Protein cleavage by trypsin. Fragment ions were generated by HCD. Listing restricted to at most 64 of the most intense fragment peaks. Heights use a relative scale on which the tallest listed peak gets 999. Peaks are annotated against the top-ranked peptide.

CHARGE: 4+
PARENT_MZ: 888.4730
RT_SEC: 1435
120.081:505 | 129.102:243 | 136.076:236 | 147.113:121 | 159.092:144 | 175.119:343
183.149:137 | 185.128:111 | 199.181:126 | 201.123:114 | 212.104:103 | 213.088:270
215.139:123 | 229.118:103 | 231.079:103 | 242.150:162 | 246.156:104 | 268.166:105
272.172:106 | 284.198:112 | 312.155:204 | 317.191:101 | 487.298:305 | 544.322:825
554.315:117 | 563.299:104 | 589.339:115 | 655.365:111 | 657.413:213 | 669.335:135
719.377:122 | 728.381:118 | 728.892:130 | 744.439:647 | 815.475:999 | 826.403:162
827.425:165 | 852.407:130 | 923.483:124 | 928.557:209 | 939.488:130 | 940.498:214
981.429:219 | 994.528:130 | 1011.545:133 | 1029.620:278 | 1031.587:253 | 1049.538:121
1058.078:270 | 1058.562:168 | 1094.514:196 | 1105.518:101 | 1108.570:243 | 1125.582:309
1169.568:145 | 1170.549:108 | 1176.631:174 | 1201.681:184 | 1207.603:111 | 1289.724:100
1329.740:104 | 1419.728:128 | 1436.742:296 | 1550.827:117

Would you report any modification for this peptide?
Yes. To be listed: oxidation on M23.

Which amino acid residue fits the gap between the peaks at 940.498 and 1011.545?
Taking the difference yields 71.047, in agreement with alanine (A), residue mass 71.037.

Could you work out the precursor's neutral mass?
Computed: 3549.863 Da. Method: (m/z − 1.00728) × 4.

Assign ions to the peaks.
- 120.081: b2-H2O++
- 175.119: y1
- 185.128: internal-LA
- 201.123: internal-SI
- 212.104: internal-NP
- 213.088: internal-PD
- 215.139: internal-TL
- 242.150: internal-QL
- 246.156: y2
- 268.166: internal-PLG
- 312.155: internal-PDV
- 317.191: y3
- 487.298: y5
- 544.322: y6
- 563.299: b10++
- 657.413: y7
- 669.335: b12++
- 744.439: y8
- 815.475: y9
- 827.425: b7
- 923.483: b8-NH3
- 928.557: y10
- 940.498: b8
- 994.528: b9-NH3
- 1011.545: b9
- 1029.620: y11
- 1049.538: b20-NH3++
- 1058.078: y21++
- 1108.570: b10-NH3
- 1125.582: b10
- 1176.631: y12
- 1289.724: y13
- 1419.728: b13-NH3
- 1436.742: b13
- 1550.827: y15

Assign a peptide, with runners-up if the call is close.
* QKIEEAQLANPDVPLGPAENFLM[Oxidation]TLASIGGLAAR, almost certain

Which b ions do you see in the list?
b7, b8, b9, b10, b12 and b13.

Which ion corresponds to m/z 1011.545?
What appears at m/z 1011.545 is b9, namely the first 9 residues (QKIEEAQLA), charge 1+.

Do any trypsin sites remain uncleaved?
The chain stayed uncut after K2, which makes 1.

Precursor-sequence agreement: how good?
The error is +3.6 ppm relative to the theoretical m/z of 888.4698.